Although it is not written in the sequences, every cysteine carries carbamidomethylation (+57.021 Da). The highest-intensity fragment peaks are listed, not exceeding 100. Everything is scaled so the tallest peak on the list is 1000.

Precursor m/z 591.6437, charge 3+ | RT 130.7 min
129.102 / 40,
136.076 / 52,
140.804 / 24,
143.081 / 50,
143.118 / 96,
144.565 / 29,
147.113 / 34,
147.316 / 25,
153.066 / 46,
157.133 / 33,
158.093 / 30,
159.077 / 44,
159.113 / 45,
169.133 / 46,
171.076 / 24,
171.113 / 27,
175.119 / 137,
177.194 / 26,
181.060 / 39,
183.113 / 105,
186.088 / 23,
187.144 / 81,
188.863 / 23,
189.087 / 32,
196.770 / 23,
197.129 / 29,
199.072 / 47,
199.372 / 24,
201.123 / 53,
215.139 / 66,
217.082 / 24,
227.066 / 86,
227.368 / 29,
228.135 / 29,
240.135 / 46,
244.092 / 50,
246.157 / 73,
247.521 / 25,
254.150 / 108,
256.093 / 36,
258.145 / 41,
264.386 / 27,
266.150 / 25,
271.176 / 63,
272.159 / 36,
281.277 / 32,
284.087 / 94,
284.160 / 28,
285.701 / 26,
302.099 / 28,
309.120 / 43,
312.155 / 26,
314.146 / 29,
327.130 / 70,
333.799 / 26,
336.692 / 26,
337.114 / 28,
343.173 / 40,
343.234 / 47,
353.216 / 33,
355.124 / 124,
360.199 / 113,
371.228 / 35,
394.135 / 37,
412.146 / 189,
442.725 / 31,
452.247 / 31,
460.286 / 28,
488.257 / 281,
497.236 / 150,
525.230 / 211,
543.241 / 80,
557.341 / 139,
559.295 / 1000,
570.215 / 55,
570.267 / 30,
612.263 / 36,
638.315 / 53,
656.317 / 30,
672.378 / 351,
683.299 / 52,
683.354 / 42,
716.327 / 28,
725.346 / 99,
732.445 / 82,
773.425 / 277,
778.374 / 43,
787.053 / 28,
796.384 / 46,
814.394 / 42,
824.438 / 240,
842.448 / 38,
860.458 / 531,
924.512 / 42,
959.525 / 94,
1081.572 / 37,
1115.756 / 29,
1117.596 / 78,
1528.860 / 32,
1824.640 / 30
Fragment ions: y1 at 175.119; y2 at 246.157; y3 at 360.199; y4 at 488.257; y5 at 559.295; y6 at 672.378; y6++ at 336.692; y7 at 773.425; y8 at 860.458; y9 at 959.525; y11 at 1117.596; b3 at 302.099; b6 at 543.241; b9 at 814.394; y1-NH3 at 158.093; y3-NH3 at 343.173; y8-H2O at 842.448; b2-H2O at 227.066; b3-H2O at 284.087; b4-H2O at 355.124; b5-H2O at 412.146; b6-H2O at 525.230; b7-H2O at 638.315; b8-H2O at 725.346; b9-H2O at 796.384; a2 at 217.082; int(GI-CO) at 143.118; int(SA) at 159.077; int(ST-H2O) at 171.076; int(GI) at 171.113; int(LS-H2O) at 183.113; int(NA) at 186.088; int(TI-CO) at 187.144; int(ST) at 189.087; int(TI-H2O) at 197.129; int(LS) at 201.123; int(TI) at 215.139; int(SAV-H2O) at 240.135; int(DGA) at 244.092; int(LSA-H2O) at 254.150; int(SAV) at 258.145; int(LSA) at 272.159; int(AQN) at 314.146; int(GILS) at 371.228
Likeliest peptide: EDGAGILSAVSTIAQNAR (99%)
Modified residues: none; Chemical formula: C73H125N23O28; Theoretical neutral mass: 1771.9064 Da; Share of listed intensity explained: 67%; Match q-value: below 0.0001; Residues the ladder does not order: E1-G3, A4-I6, S8-A9

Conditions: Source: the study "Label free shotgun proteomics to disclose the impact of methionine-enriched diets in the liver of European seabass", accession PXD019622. Species of origin: Dicentrarchus labrax. Experimental condition: material: liver; time: 85 days of feeding. The digest was prepared with trypsin. Mass spectrometer used: Q Exactive.